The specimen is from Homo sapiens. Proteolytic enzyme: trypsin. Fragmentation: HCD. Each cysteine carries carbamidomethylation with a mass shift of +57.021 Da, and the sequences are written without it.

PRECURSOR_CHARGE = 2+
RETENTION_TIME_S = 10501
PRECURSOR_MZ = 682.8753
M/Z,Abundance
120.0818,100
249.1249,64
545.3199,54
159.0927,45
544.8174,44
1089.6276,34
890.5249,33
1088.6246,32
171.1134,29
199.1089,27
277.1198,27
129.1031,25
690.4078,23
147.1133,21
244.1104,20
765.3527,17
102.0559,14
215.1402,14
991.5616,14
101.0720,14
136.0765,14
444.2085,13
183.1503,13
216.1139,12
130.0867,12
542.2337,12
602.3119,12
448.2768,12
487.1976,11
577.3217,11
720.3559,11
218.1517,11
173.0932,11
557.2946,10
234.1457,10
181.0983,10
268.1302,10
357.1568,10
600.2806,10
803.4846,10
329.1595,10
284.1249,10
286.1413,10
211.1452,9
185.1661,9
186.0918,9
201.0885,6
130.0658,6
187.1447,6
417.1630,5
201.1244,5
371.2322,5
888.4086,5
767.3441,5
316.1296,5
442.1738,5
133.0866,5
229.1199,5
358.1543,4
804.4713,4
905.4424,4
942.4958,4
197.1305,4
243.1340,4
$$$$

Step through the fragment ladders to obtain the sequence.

The precursor sits at m/z 682.8753 with charge 2+, so the neutral mass is 1363.736 Da.

The y series is read from the C-terminus and starts from water plus a proton (19.018):
y1 147.1133: +128.0955 = K
y2 234.1457: +87.0324 = S
y4 448.2768: +214.1311 = a gap that may be L/I + T (this step gives no order)
y5 577.3217: +129.0449 = maybe E
y6 690.4078: +113.0861 = L/I
y7 803.4846: +113.0768 = L/I
y8 890.5249: +87.0403 = S
y9 991.5616: +101.0367 = T
y10 1088.6246: +97.0630 = P
Subtracting the last y ion from MH+: 276.12 = a gap that may be E + F (this step gives no order)

So far the sequence reads <gap 276.12>PTSLL<gap 129.0449><gap 214.1311>SK, with masses in place of the unread parts. Any L could be I.

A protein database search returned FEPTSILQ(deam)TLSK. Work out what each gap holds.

Gap 276.12 -> FE (276.111)
Gap 129.0449 -> Q(deam) (129.043)
Gap 214.1311 -> TL (214.132)
The whole peptide comes to 1363.723 Da, against 1363.736 measured.

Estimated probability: 99%
Peak annotations: imm. E = 102.0559; imm. F = 120.0818; y(1)-18 = 129.1031; y(1)-17 = 130.0867; y(1) = 147.1133; int PT-28 = 171.1134; int PT-18 = 181.0983; int TL-28 = 187.1447; int TL-18 = 197.1305; int PT = 199.1089; int SI = 201.1244; int TL = 215.1402; y(2) = 234.1457; int LQ(deam) = 243.1340; a(2) = 249.1249; int PTS-18 = 268.1302; b(2) = 277.1198; int PTS = 286.1413; y(4) = 448.2768; y(10)(2+) = 544.8174; y(10)(2+)+i = 545.3199; y(5) = 577.3217; y(6) = 690.4078; y(7) = 803.4846; y(8) = 890.5249; y(9) = 991.5616; y(10) = 1088.6246; y(10)+i = 1089.6276